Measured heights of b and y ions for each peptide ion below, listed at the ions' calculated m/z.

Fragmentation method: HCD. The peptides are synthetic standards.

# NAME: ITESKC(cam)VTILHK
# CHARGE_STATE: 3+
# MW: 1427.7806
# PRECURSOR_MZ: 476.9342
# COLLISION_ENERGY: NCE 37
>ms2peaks
mz:147.11 ab:30.9 "y1"; mz:215.14 ab:25.0 "b2"; mz:284.17 ab:100.0 "y2"; mz:306.20 ab:1.4 "y5 2+"; mz:360.17 ab:0.9 "b6 2+"
mz:397.26 ab:46.0 "y3"; mz:431.21 ab:1.3 "b4"; mz:435.75 ab:3.2 "y7 2+"; mz:499.79 ab:11.5 "y8 2+"; mz:510.34 ab:16.9 "y4"
mz:543.31 ab:22.9 "y9 2+"; mz:607.83 ab:5.5 "y10 2+"; mz:611.39 ab:44.5 "y5"; mz:658.36 ab:18.2 "y11 2+"; mz:710.46 ab:27.1 "y6"
mz:719.34 ab:6.2 "b6"; mz:818.41 ab:4.1 "b7"; mz:870.49 ab:55.2 "y7"; mz:919.46 ab:7.8 "b8"; mz:998.58 ab:7.1 "y8"
mz:1032.54 ab:6.8 "b9"; mz:1085.61 ab:13.0 "y9"

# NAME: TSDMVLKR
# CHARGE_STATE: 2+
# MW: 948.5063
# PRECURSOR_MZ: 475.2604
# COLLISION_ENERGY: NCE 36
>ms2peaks
mz:175.12 ab:70.9 "y1"; mz:189.09 ab:25.9 "b2"; mz:258.19 ab:2.1 "y4 2+"; mz:303.21 ab:21.7 "y2"; mz:304.11 ab:47.5 "b3"
mz:323.71 ab:19.6 "y5 2+"; mz:381.22 ab:11.3 "y6 2+"; mz:416.30 ab:72.0 "y3"; mz:424.74 ab:15.7 "y7 2+"; mz:435.15 ab:4.0 "b4"
mz:515.37 ab:77.9 "y4"; mz:646.41 ab:88.7 "y5"; mz:761.43 ab:100.0 "y6"; mz:848.47 ab:44.1 "y7"

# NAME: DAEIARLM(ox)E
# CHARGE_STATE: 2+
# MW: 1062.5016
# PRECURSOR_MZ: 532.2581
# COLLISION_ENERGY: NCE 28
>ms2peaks
mz:148.06 ab:11.5 "y1"; mz:187.07 ab:59.5 "b2"; mz:295.10 ab:11.0 "y2"; mz:316.11 ab:75.7 "b3"; mz:328.67 ab:1.8 "b6 2+"
mz:374.70 ab:4.1 "y6 2+"; mz:385.21 ab:0.6 "b7 2+"; mz:408.18 ab:6.6 "y3"; mz:429.20 ab:7.3 "b4"; mz:439.23 ab:1.6 "y7 2+"
mz:458.73 ab:1.5 "b8 2+"; mz:474.74 ab:0.7 "y8 2+"; mz:564.28 ab:19.2 "y4"; mz:635.32 ab:100.0 "y5"; mz:656.34 ab:9.9 "b6"
mz:748.40 ab:71.7 "y6"; mz:769.42 ab:8.0 "b7"; mz:877.44 ab:34.2 "y7"; mz:916.46 ab:5.1 "b8"

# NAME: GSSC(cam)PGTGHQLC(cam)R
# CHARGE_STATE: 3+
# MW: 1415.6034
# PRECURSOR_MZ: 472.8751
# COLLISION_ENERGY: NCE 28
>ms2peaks
mz:145.06 ab:3.9 "b2"; mz:168.08 ab:0.2 "y2 2+"; mz:175.12 ab:1.0 "y1"; mz:335.15 ab:1.3 "y2"; mz:357.18 ab:1.2 "y5 2+"
mz:385.69 ab:1.4 "y6 2+"; mz:392.12 ab:0.8 "b4"; mz:436.21 ab:2.7 "y7 2+"; mz:448.23 ab:2.3 "y3"; mz:464.72 ab:7.8 "y8 2+"
mz:513.25 ab:100.0 "y9 2+"; mz:576.29 ab:3.8 "y4"; mz:593.27 ab:10.5 "y10 2+"; mz:636.78 ab:10.3 "y11 2+"; mz:713.35 ab:1.7 "y5"
mz:770.37 ab:2.5 "y6"; mz:871.42 ab:1.3 "y7"; mz:928.44 ab:2.3 "y8"; mz:1025.49 ab:4.3 "y9"